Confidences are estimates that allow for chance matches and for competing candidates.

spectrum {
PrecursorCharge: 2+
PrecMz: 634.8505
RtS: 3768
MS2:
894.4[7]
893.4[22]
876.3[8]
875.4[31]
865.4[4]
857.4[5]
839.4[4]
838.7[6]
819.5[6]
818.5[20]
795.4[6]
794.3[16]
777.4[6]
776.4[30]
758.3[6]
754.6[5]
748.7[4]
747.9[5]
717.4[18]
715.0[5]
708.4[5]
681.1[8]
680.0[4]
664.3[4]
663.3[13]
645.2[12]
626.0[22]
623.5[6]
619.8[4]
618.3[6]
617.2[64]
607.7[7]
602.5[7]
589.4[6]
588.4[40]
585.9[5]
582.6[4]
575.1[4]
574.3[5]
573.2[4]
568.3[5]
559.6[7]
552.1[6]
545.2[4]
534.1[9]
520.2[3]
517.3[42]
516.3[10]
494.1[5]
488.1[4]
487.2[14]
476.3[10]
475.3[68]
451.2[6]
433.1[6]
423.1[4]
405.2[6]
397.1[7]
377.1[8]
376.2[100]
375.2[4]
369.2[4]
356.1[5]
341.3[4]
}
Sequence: ETGYTELVK[TMT6plex]
Confidence: 0.99
Modifications: a TMT 6/10/11-plex tag on K9 | Molecular formula: C54[13C]4H94N11[15N]O19 | Bonds covered: 5 of 8 | Protein: Aspartyl/asparaginyl beta-hydroxylase (ASPH, Q12797) | Order taken from the database: E1-Y4
Annotated peaks:
- 376.2: y1
- 475.3: y2
- 588.4: y3
- 717.4: y4
- 818.5: y5
- 451.2: b4
- 794.3: b7
- 893.4: b8
- 433.1: b4-H2O
- 534.1: b5-H2O
- 663.3: b6-H2O
- 776.4: b7-H2O
- 875.4: b8-H2O
- 626.0: prec-H2O^2
- 377.1: y1 isotope
- 476.3: y2 isotope
- 589.4: y3 isotope
- 664.3: b6-H2O isotope
- 777.4: b7-H2O isotope
- 795.4: b7 isotope
- 819.5: y5 isotope
- 876.3: b8-H2O isotope
- 894.4: b8 isotope

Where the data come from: Taxonomy: Homo sapiens. Recorded for this sample: strain: SH-SY5Y; material: cell lysate; extract: streptavidin enrichment of probe-labelled proteins. The digestion used trypsin. Fragmentation was carried out by CID, with Orbitrap Fusion Lumos as the instrument. Low-resolution MS/MS; allow 0.5 m/z on fragment masses.